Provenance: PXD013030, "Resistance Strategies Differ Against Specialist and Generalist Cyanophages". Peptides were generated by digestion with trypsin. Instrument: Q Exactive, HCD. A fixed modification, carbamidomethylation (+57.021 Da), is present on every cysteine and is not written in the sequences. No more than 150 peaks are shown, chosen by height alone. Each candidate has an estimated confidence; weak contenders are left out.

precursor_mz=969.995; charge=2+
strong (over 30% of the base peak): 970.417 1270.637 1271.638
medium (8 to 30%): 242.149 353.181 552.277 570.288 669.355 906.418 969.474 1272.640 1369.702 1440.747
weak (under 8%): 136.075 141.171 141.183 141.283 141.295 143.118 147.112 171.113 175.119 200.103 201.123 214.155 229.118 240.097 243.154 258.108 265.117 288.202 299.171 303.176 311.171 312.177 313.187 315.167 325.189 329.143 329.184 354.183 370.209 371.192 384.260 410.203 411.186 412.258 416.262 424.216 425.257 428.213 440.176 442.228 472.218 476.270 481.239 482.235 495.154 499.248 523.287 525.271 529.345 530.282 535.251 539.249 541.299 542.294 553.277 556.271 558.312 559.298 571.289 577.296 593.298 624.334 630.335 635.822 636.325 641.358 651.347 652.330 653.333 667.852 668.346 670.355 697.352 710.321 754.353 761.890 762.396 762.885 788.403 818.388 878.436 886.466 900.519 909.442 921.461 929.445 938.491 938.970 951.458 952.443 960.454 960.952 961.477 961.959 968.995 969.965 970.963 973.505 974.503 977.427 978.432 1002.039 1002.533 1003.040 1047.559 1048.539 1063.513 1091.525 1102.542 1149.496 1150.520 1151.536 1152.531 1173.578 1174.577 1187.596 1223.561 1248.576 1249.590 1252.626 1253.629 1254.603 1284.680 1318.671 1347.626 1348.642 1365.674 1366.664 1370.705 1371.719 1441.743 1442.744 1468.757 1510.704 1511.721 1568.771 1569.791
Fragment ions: 1270.637 y11; 1271.638 y11 iso1; 552.277 b5-H2O; 570.288 b5; 669.355 b6; 1369.702 y12; 1272.640 y11 iso2; 1440.747 y13; 242.149 internal QL; 353.181 b3-H2O; 258.108 b2; 1370.705 y12 iso1; 481.239 b4-H2O; 313.187 internal LQA; 1441.743 y13 iso1; 553.277 b5-H2O iso1; 973.505 y8; 175.119 y1; 652.330 b6-NH3; 635.822 y11++; 240.097 b2-H2O; 529.345 y4; 651.347 b6-H2O; 370.209 internal QLQ; 974.503 y8 iso1; 1102.542 y9; 299.171 internal QAV; 200.103 internal QA; 542.294 a5; 571.289 b5 iso1; 670.355 b6 iso1; 499.248 b4; 416.262 y3; 961.477 parent-NH3++; 371.192 b3; 303.176 y2; 143.118 internal AV-CO; 214.155 internal QL-CO; 1173.578 y10; 886.466 y7; 641.358 a6; 636.325 y11++ iso1; 1252.626 y11-H2O; 171.113 internal AV; 201.123 internal DL-CO; 1371.719 y12 iso2; 354.183 b3-H2O iso1; 229.118 internal DL; 1442.744 y13 iso2; 1174.577 y10 iso1; 653.333 b6-NH3 iso1; 243.154 internal QL iso1
Top candidate: EQLQAVPAESNQDLLQR
Conf.: confident
Runners-up: none close
Modified residues: none
Elemental formula: C81H135N25O30
Calculated mass: 1937.9807 Da
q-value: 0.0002
Stretches of unproven order: E1-Q2, N11-D13